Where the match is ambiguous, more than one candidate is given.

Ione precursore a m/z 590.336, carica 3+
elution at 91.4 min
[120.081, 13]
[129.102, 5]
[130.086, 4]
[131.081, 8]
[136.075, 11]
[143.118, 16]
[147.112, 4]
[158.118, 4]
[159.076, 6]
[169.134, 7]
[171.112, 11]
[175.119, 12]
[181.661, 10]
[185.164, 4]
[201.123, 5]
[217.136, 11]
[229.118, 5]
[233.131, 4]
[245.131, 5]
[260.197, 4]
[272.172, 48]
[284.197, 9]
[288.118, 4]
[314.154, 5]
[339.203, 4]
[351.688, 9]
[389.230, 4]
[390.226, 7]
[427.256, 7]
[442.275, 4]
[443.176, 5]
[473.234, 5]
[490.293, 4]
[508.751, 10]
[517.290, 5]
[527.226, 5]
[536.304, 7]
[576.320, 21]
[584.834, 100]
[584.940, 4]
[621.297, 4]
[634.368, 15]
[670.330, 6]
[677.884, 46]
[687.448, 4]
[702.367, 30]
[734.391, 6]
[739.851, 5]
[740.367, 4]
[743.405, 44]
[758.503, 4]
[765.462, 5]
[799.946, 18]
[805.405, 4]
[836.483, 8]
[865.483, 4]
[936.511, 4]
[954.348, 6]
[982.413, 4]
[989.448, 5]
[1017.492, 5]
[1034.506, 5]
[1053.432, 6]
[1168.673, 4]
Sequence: AVIMSVPPSAAFRPLGR (99%)
Mods: none | Theoretical neutral mass: 1767.9818 Da | Cleavages seen: 8 of 16 | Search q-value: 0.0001 | Source protein: Probable epoxide hydrolase EphC (Epoxide hydratase) (ephC, O06576) | Taxon: Mycobacterium tuberculosis
Fragment annotation: 175.12 y1 | 442.28 y4 | 536.30 y10++ | 584.83 y11++ | 634.37 y12++ | 677.88 y13++ | 743.41 y14++ | 799.95 y15++ | 171.11 b2 | 284.20 b3 | 576.32 y11-NH3++ | 143.12 a2 | 131.08 int(SA-CO) | 159.08 int(SA) | 217.14 int(IM-CO) | 245.13 int(IM) | 120.08 imm(F)

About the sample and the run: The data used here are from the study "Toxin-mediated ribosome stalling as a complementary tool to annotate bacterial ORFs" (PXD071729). Sample organism: Mycobacterium tuberculosis H37Rv. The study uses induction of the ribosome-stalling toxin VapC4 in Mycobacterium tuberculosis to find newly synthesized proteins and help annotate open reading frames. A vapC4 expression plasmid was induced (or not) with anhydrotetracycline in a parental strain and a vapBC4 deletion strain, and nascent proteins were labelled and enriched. Digestion: trypsin. The data come from Orbitrap Eclipse.